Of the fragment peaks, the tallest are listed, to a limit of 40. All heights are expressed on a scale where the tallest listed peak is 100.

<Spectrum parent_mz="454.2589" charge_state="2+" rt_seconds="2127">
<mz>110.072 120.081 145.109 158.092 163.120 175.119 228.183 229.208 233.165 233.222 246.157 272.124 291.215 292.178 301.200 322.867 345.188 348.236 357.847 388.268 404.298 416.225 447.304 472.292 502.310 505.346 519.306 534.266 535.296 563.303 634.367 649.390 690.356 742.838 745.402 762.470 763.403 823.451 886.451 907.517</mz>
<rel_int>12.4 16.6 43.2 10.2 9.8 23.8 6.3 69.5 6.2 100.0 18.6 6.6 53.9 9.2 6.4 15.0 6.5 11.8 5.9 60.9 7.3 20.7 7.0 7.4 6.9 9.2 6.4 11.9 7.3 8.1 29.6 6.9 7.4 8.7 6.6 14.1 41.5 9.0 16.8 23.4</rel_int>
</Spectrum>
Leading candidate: (itraq4)-EAAFIGR
How sure: 0.99
Modified residues: an iTRAQ 4-plex tag on the N-terminus; Precursor mass error: -1.4 ppm; Intensity explained: 28%; From protein: Dihydroorotase (pyrC, Q5F9Y1); Protein positions: 149-155; Organism: Neisseria gonorrhoeae; Neutral mass: 906.503 Da; Stretches of unproven order: I5-G6
Ions assigned: 175.119 y(1), 634.367 y(6), 345.188 b(2), 416.225 b(3), 563.303 b(4), 158.092 y(1)-17, 246.157 a(1), 535.296 a(4), 907.517 p, 120.081 imm F, 145.109 tag ion

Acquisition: Organism: Neisseria gonorrhoeae. The sample was digested using trypsin. MS instrument: Q Exactive.